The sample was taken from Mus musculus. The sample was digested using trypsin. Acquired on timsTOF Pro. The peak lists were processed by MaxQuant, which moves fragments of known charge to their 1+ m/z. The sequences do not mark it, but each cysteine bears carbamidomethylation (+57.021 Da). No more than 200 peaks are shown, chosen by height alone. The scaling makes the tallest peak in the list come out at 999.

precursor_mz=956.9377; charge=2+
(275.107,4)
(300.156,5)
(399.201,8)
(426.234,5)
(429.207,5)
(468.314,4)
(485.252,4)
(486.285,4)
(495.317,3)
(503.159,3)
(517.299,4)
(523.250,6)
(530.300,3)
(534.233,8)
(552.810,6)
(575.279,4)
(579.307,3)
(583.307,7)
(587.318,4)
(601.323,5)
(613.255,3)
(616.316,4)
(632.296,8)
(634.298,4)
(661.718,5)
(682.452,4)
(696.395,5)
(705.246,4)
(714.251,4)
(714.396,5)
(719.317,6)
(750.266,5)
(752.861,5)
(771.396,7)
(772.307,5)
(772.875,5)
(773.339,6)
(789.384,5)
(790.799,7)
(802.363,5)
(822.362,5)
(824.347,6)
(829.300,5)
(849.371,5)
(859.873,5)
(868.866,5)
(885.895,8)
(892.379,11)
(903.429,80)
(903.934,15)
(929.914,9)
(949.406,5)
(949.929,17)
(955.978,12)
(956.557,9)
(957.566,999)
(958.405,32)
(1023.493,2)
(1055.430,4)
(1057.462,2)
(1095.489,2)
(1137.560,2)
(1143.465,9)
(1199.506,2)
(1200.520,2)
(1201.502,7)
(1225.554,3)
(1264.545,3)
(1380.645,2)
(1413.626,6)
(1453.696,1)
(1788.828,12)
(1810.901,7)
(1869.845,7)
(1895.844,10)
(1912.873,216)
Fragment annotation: y5 = 632.296, y7 = 892.379, y8 = 1055.430, y10 = 1199.506, y11 = 1413.626, y14++ = 885.895, b4 = 399.201, b7 = 771.396, b12 = 1380.645, b11-NH3 = 1264.545, precursor = 1912.873
Proposed sequence: AAQQTK[hydroxyisobutyryl]GSYMEVEDNR - uncertain
Observed mass: 1911.861 Da